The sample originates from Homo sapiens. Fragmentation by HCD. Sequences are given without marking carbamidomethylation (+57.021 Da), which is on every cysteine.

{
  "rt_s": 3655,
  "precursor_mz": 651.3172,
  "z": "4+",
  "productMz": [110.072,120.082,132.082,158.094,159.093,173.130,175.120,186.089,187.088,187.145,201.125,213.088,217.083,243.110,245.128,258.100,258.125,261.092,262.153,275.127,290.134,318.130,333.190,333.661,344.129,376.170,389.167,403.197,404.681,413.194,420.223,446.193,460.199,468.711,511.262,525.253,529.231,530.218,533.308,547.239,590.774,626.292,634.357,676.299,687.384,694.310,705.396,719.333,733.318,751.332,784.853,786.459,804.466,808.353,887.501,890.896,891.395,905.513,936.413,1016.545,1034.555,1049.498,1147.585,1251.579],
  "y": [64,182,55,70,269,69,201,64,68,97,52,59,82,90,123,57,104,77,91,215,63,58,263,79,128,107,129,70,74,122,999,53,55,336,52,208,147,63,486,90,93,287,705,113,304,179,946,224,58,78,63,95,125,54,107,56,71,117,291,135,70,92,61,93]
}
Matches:
#1 HHGNTFGGQIMAWMETVATISASR (99%)
PTMs: none | Chemical formula: C112H172N34O34S2 | Monoisotopic mass: 2601.2217 Da | Matched intensity: 92% | Bond coverage: 21 of 23 | Taxon: Homo sapiens | Measured neutral mass: 2601.240 Da | Residues whose order the peaks leave open: G3-N4
Peak labels:
mz,ion
110.072,H immonium
120.082,F immonium
158.094,y1-NH3
159.093,W immonium
173.130,internal TV-CO
175.120,y1
186.089,internal GQ
201.125,internal TV
243.110,internal GGQ
245.128,y2-NH3
258.125,internal AW
261.092,internal ME
262.153,y2
275.127,b2
290.134,internal WM-CO
318.130,internal WM
333.190,y3
376.170,b7++
389.167,internal MAW
403.197,y4-NH3
404.681,b8++
420.223,y4
446.193,b4
460.199,b9-NH3++
468.711,b9++
525.253,b10++
529.231,b5-H2O
530.218,b5-NH3
533.308,y5
547.239,b5
590.774,b11++
626.292,b12++
634.357,y6
676.299,b6-H2O
687.384,y7-H2O
694.310,b6
705.396,y7
719.333,b13++
733.318,b7-H2O
751.332,b7
784.853,b14++
786.459,y8-H2O
804.466,y8
808.353,b8
887.501,y9-H2O
890.896,b16-H2O++
891.395,b16-H2O++ iso1
905.513,y9
936.413,b9
1016.545,y10-H2O
1034.555,y10
1049.498,b10
1147.585,y11-H2O
1251.579,b12